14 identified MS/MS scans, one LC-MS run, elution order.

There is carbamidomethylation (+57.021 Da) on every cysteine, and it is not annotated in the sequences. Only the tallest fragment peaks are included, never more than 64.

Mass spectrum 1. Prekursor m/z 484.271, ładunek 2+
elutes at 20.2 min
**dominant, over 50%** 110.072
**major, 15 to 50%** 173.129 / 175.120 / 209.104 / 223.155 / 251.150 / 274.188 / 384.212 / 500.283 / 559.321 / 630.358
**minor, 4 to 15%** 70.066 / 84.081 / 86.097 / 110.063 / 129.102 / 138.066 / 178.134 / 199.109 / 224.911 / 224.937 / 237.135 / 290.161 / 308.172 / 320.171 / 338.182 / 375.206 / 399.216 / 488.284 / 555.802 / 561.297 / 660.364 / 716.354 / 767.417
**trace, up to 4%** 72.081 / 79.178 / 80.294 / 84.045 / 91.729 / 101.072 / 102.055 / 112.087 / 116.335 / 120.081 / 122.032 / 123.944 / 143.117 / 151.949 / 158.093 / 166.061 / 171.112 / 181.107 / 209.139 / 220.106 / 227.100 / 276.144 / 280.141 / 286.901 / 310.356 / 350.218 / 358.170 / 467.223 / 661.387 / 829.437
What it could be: {"TVHAALAER": 0.99}
Bonds covered: 5 of 8 | Precursor neutral mass: 966.527 Da
Labelled peaks:
mz,ion
72.081,imm(V)
84.045,imm(E-H2O)
86.097,imm(L/I)
102.055,imm(E)
110.072,imm(H)
112.087,imm(R-NH3)
158.093,y(1)-NH3
173.129,a(2)
175.120,y(1)
181.107,int. HA-CO
209.104,int. HA
209.139,int. VH-CO
237.135,int. VH
280.141,int. HAA
308.172,int. VHA
320.171,b(3)-H2O
338.182,b(3)
358.170,y(3)-NH3
384.212,y(7) 2+
488.284,y(4)
559.321,y(5)
630.358,y(6)
767.417,y(7)
Likely co-fragmented peptide: HITDPEVR [z=2] - b(2) 251.150, y(2) 274.188, b(4) 467.223, y(4) 500.283, y(6) 716.354, y(7) 829.437

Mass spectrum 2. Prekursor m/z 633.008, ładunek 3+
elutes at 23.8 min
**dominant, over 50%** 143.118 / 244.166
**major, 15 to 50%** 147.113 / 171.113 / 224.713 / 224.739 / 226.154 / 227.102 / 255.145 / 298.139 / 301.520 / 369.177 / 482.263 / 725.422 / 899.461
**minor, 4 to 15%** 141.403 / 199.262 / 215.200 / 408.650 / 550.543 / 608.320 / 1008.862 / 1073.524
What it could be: {"VAEETTRAEGKPEAALPK": 0.90}
Bonds covered: 4 of 17 | Precursor neutral mass: 1896.002 Da
Labelled peaks:
mz,ion
143.118,a(2)
147.113,y(1)
171.113,b(2)
226.154,y(2)-H2O
227.102,int. PE
244.166,y(2)
298.139,int. PEA
369.177,int. PEAA
482.263,int. PEAAL
725.422,y(7)

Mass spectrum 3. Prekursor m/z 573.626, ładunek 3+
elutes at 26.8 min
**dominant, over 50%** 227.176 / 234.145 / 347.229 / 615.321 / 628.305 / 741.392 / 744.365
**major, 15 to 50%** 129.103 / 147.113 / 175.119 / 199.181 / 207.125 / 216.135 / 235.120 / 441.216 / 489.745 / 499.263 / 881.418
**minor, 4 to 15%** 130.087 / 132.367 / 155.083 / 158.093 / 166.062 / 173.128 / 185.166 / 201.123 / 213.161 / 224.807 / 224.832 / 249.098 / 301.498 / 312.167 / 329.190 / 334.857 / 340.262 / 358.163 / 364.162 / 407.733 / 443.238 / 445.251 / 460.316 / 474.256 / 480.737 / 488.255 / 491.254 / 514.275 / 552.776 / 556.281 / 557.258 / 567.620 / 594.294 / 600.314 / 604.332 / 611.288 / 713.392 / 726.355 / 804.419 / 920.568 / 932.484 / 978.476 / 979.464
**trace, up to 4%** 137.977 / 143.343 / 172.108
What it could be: {"NRLDEIPHETANPGR": 0.99}
Bonds covered: 10 of 14 | Precursor neutral mass: 1717.856 Da
Labelled peaks:
mz,ion
155.083,int. PG
158.093,y(1)-NH3
175.119,y(1)
207.125,int. PH-CO
235.120,int. PH
312.167,y(3)-NH3
329.190,y(3)
358.163,int. LDE
364.162,int. PHE
441.216,y(8) 2+
443.238,y(4)
480.737,y(9)-H2O 2+
488.255,b(8) 2+
489.745,y(9) 2+
499.263,b(4)
514.275,y(5)
552.776,b(9) 2+
567.620,parent-H2O 3+
594.294,b(10)-H2O 2+
600.314,a(5)
615.321,y(6)
628.305,b(5)
713.392,a(6)
726.355,y(7)-H2O
741.392,b(6)
744.365,y(7)
881.418,y(8)
978.476,y(9)

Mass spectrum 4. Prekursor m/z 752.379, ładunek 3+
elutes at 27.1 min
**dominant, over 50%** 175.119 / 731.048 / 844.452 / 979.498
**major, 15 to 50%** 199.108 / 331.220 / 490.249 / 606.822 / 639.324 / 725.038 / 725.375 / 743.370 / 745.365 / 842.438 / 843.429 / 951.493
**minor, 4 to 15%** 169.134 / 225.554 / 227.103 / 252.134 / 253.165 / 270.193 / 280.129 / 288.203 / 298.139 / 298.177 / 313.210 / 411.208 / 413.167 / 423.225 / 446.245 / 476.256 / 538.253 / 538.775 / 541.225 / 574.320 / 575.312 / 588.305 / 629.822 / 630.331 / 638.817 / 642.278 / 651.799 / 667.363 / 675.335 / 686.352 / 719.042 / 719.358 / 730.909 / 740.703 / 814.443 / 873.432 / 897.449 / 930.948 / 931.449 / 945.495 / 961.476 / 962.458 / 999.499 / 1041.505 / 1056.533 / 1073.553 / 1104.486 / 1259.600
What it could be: {"LRESGAEVHPVTLTGM[+15.9949]DDRR": 0.90}
Bonds covered: 9 of 19 | Precursor neutral mass: 2254.115 Da
Labelled peaks:
mz,ion
175.119,y(1)
253.165,b(2)-NH3
270.193,b(2)
298.177,int. PVT
313.210,y(2)-H2O
331.220,y(2)
446.245,y(3)
490.249,b(9) 2+
538.775,b(10) 2+
588.305,b(11) 2+
606.822,y(11)-CH4SO 2+
629.822,b(12)-H2O 2+
630.331,b(12)-NH3 2+
638.817,y(11) 2+
639.324,y(11) 2+ 13C
731.048,parent-CH4SO 3+
743.370,b(7)
814.443,a(8)
842.438,b(8)
961.476,b(9)-H2O
962.458,b(9)-NH3
979.498,b(9)
1259.600,y(11)-NH3

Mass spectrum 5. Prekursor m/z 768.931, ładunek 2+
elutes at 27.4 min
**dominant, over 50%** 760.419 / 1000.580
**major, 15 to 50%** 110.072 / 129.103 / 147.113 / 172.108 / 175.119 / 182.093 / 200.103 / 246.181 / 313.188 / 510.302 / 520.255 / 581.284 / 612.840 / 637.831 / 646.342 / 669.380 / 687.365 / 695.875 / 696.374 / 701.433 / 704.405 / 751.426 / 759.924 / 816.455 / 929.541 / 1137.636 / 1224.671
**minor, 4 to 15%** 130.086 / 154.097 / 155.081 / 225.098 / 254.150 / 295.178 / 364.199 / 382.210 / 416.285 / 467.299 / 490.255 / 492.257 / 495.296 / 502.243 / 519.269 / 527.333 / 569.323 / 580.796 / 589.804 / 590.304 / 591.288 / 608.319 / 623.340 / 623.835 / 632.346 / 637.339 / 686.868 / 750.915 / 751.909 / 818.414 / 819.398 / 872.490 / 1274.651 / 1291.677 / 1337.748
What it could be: {"QAISHAIDREGIVK": 0.99}
Bonds covered: 11 of 13 | Precursor neutral mass: 1535.847 Da
Labelled peaks:
mz,ion
110.072,imm(H)
129.103,y(1)-H2O
130.086,y(1)-NH3
147.113,y(1)
172.108,a(2)
182.093,b(2)-H2O
200.103,b(2)
225.098,int. SH
246.181,y(2)
295.178,b(3)-H2O
313.188,b(3)
382.210,b(4)-H2O
416.285,y(4)
519.269,b(5)-H2O
520.255,b(5)-NH3
569.323,y(10) 2+
580.796,b(11)-H2O 2+
581.284,b(11)-NH3 2+
589.804,b(11) 2+
590.304,b(6)-H2O
591.288,b(6)-NH3
608.319,b(6)
612.840,y(11) 2+
637.339,b(12)-H2O 2+
637.831,b(12)-NH3 2+
646.342,b(12) 2+
669.380,y(12) 2+
686.868,b(13)-H2O 2+
687.365,b(13)-NH3 2+
695.875,b(13) 2+
696.374,b(13) 2+ 13C
701.433,y(6)
759.924,parent-H2O 2+
760.419,parent-NH3 2+
816.455,y(7)
818.414,b(8)-H2O
819.398,b(8)-NH3
929.541,y(8)
1000.580,y(9)
1137.636,y(10)
1224.671,y(11)
1274.651,b(12)-NH3
1291.677,b(12)
1337.748,y(12)

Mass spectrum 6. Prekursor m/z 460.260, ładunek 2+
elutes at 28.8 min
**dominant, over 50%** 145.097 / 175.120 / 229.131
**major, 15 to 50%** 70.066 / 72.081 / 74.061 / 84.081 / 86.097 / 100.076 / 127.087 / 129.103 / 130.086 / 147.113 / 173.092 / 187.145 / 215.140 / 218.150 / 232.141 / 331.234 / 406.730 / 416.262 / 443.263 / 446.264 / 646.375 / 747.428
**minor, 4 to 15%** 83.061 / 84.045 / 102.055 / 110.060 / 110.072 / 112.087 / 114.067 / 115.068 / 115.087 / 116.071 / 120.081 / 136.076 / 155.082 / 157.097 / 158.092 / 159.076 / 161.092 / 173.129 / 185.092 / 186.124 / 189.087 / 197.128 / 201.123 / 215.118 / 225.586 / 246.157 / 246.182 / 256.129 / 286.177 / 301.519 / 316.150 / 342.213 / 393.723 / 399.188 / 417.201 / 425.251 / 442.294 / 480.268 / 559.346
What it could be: {"ATTSLDLAK": 0.99}
Bonds covered: 7 of 8 | Precursor neutral mass: 918.505 Da
Labelled peaks:
mz,ion
74.061,imm(T)
84.081,imm(K-NH3)
86.097,imm(L/I)
129.103,y(1)-H2O
130.086,y(1)-NH3
145.097,a(2)
147.113,y(1)
155.082,b(2)-H2O
173.092,b(2)
201.123,y(2)-NH3
218.150,y(2)
256.129,b(3)-H2O
316.150,int. SLD
331.234,y(3)
417.201,int. TSLD
446.264,y(4)
559.346,y(5)
646.375,y(6)
747.428,y(7)

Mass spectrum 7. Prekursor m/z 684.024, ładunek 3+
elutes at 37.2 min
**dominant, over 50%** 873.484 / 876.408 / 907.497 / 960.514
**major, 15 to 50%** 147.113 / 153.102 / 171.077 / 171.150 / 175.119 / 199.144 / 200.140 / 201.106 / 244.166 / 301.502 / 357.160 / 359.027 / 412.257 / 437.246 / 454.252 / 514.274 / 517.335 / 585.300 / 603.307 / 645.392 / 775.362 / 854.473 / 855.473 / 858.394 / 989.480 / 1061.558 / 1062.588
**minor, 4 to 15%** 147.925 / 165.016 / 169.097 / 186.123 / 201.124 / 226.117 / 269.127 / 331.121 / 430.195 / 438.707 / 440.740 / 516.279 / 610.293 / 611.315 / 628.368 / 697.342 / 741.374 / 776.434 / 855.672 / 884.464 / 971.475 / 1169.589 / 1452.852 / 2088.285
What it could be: {"KSASAASGDTLTSPMQGTIVK": 0.99}
Bonds covered: 11 of 20 | Precursor neutral mass: 2049.050 Da
Labelled peaks:
mz,ion
147.113,y(1)
357.160,int. PMQ
430.195,b(10)-NH3 2+
437.246,y(8) 2+
438.707,b(10) 2+
516.279,b(6)
517.335,y(5)
585.300,b(7)-H2O
603.307,b(7)
628.368,y(6)-NH3
645.392,y(6)
775.362,b(9)
776.434,y(7)
855.473,y(8)-H2O
858.394,b(10)-H2O
873.484,y(8)
876.408,b(10)
960.514,y(9)
971.475,b(11)-H2O
989.480,b(11)
1061.558,y(10)

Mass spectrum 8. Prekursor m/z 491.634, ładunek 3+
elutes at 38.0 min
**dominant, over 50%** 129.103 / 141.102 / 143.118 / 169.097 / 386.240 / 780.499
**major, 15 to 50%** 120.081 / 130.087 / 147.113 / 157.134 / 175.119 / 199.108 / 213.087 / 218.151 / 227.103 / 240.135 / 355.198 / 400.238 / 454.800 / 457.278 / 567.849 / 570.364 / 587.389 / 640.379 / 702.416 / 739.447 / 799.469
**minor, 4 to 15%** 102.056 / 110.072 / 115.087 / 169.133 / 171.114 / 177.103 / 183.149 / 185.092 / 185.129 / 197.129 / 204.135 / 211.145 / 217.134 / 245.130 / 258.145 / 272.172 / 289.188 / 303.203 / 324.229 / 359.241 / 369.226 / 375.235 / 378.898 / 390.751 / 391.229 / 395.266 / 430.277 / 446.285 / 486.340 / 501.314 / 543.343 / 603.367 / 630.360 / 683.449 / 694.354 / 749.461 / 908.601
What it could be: {"GLPAPEKPLLAPAAK": 0.99}
Bonds covered: 12 of 14 | Precursor neutral mass: 1471.880 Da
Labelled peaks:
mz,ion
102.056,imm(E)
129.103,y(1)-H2O
130.087,y(1)-NH3
143.118,a(2)
147.113,y(1)
171.114,b(2)
218.151,y(2)
240.135,int. APA
289.188,y(3)
324.229,int. PLL
355.198,int. PEK
386.240,y(4)
390.751,y(8) 2+
395.266,int. PLLA
446.285,y(9)-NH3 2+
454.800,y(9) 2+
457.278,y(5)
567.849,y(11) 2+
570.364,y(6)
603.367,y(12) 2+
683.449,y(7)
780.499,y(8)
908.601,y(9)

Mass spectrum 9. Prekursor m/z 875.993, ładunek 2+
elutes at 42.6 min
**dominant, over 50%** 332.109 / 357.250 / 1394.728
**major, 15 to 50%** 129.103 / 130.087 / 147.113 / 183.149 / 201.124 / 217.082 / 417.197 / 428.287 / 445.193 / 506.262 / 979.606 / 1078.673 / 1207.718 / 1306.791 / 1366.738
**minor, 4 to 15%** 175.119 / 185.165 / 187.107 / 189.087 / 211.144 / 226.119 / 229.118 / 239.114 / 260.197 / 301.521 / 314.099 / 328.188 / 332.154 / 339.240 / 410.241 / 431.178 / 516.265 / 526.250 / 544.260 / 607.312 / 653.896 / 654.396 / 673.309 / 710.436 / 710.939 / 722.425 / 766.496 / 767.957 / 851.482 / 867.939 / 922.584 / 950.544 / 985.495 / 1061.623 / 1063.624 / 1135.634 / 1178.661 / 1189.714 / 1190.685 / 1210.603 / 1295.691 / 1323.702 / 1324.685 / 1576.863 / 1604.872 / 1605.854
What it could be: {"SEDIVEVGRPQLAPIK": 0.99}
Bonds covered: 13 of 15 | Precursor neutral mass: 1749.971 Da
Labelled peaks:
mz,ion
129.103,y(1)-H2O
130.087,y(1)-NH3
147.113,y(1)
183.149,int. PI-CO
189.087,a(2)
201.124,int. DI-CO
211.144,int. PI
217.082,b(2)
226.119,int. PQ
229.118,int. DI
260.197,y(2)
314.099,b(3)-H2O
328.188,int. DIV
332.109,b(3)
339.240,y(3)-H2O
357.250,y(3)
410.241,int. PQLA
417.197,a(4)
428.287,y(4)
445.193,b(4)
516.265,a(5)
526.250,b(5)-H2O
544.260,b(5)
653.896,y(12) 2+
654.396,y(12) 2+ 13C
673.309,b(6)
710.436,y(13) 2+
710.939,y(13) 2+ 13C
767.957,y(14) 2+
922.584,y(8)
979.606,y(9)
985.495,b(9)
1078.673,y(10)
1189.714,y(11)-H2O
1190.685,y(11)-NH3
1207.718,y(11)
1210.603,b(11)
1295.691,a(12)
1306.791,y(12)
1323.702,b(12)
1366.738,a(13)
1394.728,b(13)
1576.863,a(15)
1604.872,b(15)

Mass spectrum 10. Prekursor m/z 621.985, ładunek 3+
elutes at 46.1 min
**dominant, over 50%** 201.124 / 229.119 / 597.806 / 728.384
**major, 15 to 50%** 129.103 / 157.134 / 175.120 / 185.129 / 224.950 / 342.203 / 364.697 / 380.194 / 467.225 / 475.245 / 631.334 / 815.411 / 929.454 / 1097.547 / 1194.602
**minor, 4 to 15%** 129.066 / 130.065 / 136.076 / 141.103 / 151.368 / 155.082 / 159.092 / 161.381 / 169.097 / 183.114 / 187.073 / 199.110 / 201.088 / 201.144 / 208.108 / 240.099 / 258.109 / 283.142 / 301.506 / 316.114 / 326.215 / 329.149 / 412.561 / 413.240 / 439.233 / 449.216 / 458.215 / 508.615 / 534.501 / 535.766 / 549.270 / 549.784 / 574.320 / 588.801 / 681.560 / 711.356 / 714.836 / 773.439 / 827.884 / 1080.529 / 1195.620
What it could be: {"DLLAEQPPANSPGVWNR": 0.99}
Bonds covered: 12 of 16 | Precursor neutral mass: 1862.933 Da
Labelled peaks:
mz,ion
141.103,int. PA-CO
155.082,int. PG
157.134,int. LA-CO
159.092,imm(W)
169.097,int. PA
175.120,y(1)
185.129,int. LA
201.088,int. AE
201.124,a(2)
229.119,b(2)
240.099,int. EQ-H2O
258.109,int. EQ
283.142,int. PAN
342.203,b(3)
364.697,y(6) 2+
380.194,int. PPAN
413.240,b(4)
458.215,y(3)-NH3
467.225,int. PPANS
475.245,y(3)
549.270,y(10) 2+
574.320,y(4)
588.801,y(11)-H2O 2+
597.806,y(11) 2+
631.334,y(5)
711.356,y(6)-NH3
728.384,y(6)
815.411,y(7)
929.454,y(8)
1080.529,y(10)-NH3
1097.547,y(10)
1194.602,y(11)

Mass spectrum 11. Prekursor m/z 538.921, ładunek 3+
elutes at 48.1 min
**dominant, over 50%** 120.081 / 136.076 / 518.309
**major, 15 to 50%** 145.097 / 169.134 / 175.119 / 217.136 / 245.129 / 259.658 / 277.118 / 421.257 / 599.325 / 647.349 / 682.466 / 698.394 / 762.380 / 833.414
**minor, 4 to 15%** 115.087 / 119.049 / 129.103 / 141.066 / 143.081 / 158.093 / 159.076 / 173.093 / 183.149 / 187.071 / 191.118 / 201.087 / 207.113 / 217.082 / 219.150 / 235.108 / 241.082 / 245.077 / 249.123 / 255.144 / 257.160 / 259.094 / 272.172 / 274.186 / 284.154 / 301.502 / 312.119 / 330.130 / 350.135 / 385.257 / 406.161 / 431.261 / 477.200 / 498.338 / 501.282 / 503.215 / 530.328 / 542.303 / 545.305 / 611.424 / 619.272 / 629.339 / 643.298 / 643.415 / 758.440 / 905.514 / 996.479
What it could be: {"AAFEEAYADEPFVR": 0.99}
Bonds covered: 9 of 13 | Precursor neutral mass: 1613.741 Da
Labelled peaks:
mz,ion
115.087,a(2)
120.081,imm(F)
136.076,imm(Y)
143.081,b(2)
158.093,y(1)-NH3
159.076,int. AD-CO
173.093,int. EA-CO
175.119,y(1)
187.071,int. AD
201.087,int. EA
207.113,int. AY-CO
217.082,int. DE-CO
235.108,int. AY
241.082,int. EE-H2O
245.077,int. DE
245.129,int. PF
249.123,int. FE-CO
257.160,y(2)-NH3
259.094,int. EE
259.658,y(4) 2+
274.186,y(2)
277.118,int. FE
312.119,int. EEA-H2O
330.130,int. EEA
350.135,int. YAD
406.161,int. FEE
421.257,y(3)
477.200,int. AFEE
501.282,y(4)-NH3
518.309,y(4)
619.272,b(6)
629.339,y(5)-H2O
647.349,y(5)
762.380,y(6)
833.414,y(7)
996.479,y(8)

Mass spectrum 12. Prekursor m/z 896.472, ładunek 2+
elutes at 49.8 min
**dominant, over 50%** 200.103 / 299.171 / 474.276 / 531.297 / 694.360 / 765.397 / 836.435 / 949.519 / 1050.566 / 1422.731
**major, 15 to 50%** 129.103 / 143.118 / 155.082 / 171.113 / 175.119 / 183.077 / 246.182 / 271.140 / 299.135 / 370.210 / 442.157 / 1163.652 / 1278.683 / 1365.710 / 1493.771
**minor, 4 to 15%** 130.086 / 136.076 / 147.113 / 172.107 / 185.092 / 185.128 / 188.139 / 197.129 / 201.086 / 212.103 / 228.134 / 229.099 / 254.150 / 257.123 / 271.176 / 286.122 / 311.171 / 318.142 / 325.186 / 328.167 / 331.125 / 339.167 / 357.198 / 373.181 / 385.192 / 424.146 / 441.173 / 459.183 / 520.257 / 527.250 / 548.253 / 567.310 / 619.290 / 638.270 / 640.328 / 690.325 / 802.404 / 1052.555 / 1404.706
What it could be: {"VAQAGSDLTLAAYGPMVK": 0.99}
Bonds covered: 15 of 17 | Precursor neutral mass: 1790.929 Da
Labelled peaks:
mz,ion
129.103,y(1)-H2O
130.086,y(1)-NH3
136.076,imm(Y)
143.118,a(2)
147.113,y(1)
155.082,int. GP
171.113,b(2)
172.107,int. AQ-CO
185.128,int. LA
200.103,int. AQ
229.099,int. PM
246.182,y(2)
257.123,int. QAG
271.140,int. AQA
271.176,a(3)
286.122,int. GPM
299.171,b(3)
328.167,int. PMV
331.125,int. AGSD
370.210,b(4)
385.192,int. GPMV
474.276,y(4)
531.297,y(5)
694.360,y(6)
765.397,y(7)
836.435,y(8)
949.519,y(9)
1050.566,y(10)
1163.652,y(11)
1278.683,y(12)
1365.710,y(13)
1422.731,y(14)
1493.771,y(15)

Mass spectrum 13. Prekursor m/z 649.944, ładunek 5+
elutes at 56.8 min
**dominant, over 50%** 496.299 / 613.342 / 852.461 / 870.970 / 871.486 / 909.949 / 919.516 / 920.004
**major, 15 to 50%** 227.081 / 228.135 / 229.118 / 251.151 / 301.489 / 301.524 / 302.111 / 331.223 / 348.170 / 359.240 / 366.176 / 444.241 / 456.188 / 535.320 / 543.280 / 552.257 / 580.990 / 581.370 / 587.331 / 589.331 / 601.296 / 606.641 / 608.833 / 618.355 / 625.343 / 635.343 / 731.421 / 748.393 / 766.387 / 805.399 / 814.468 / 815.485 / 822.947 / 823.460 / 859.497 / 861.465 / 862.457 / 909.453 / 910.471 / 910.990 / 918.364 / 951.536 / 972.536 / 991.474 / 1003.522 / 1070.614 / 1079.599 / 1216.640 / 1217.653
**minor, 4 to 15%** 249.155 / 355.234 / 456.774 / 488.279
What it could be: {"WGQTAFDEFKVVPPGTGIVHQVNIEHLAR": 0.90}
Bonds covered: 10 of 28 | Precursor neutral mass: 3244.684 Da
Labelled peaks:
mz,ion
359.240,y(3)
456.188,b(4)-NH3
496.299,y(4)
580.990,y(16) 3+
608.833,y(10) 2+
613.342,y(17) 3+
625.343,y(5)
852.461,y(7)
862.457,y(16)-NH3 2+
870.970,y(16) 2+
909.453,b(17) 2+
909.949,b(17) 2+ 13C
910.990,y(17)-NH3 2+
918.364,b(8)-NH3
919.516,y(17) 2+
951.536,y(8)
1079.599,y(9)

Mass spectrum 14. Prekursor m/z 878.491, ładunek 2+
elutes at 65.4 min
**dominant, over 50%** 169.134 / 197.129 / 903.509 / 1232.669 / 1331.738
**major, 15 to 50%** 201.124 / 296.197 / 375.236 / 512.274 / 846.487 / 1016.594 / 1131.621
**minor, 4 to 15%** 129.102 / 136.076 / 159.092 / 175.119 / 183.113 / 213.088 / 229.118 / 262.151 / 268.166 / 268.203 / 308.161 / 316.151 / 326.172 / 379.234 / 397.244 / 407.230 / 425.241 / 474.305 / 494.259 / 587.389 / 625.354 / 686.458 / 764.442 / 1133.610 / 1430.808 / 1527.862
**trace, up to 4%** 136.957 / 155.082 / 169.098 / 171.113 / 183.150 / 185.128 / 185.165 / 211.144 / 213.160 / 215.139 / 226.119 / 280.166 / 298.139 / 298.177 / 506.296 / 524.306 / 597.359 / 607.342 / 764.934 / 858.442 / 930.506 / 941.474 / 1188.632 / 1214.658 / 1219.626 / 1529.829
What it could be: {"EVPVVTDLGCVLVLSR": 0.99}
Bonds covered: 14 of 15 | Precursor neutral mass: 1754.967 Da
Labelled peaks:
mz,ion
169.134,int. VP-CO
171.113,int. LG
175.119,y(1)
185.165,int. VL-CO
197.129,int. VP
201.124,a(2)
213.160,int. VL
229.118,b(2)
262.151,y(2)
296.197,int. VPV
298.139,int. VTD-H2O
298.177,a(3)
308.161,b(3)-H2O
316.151,int. VTD
326.172,b(3)
375.236,y(3)
397.244,a(4)
407.230,b(4)-H2O
425.241,b(4)
474.305,y(4)
506.296,b(5)-H2O
512.274,int. PVVTD
524.306,b(5)
587.389,y(5)
597.359,a(6)
607.342,b(6)-H2O
625.354,b(6)
686.458,y(6)
846.487,y(7)
903.509,y(8)
1016.594,y(9)
1131.621,y(10)
1214.658,y(11)-H2O
1232.669,y(11)
1331.738,y(12)
1430.808,y(13)
1527.862,y(14)

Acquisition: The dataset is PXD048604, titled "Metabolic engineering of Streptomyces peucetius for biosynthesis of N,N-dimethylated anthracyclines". Sampled organism(s): Streptomyces peucetius subsp. caesius. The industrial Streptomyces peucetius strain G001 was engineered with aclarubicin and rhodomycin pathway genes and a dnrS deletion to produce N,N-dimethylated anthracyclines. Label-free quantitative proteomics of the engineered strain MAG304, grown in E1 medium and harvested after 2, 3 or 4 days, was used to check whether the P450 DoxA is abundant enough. Proteins were subjected to digestion with trypsin. These are HCD spectra acquired on Q Exactive HF.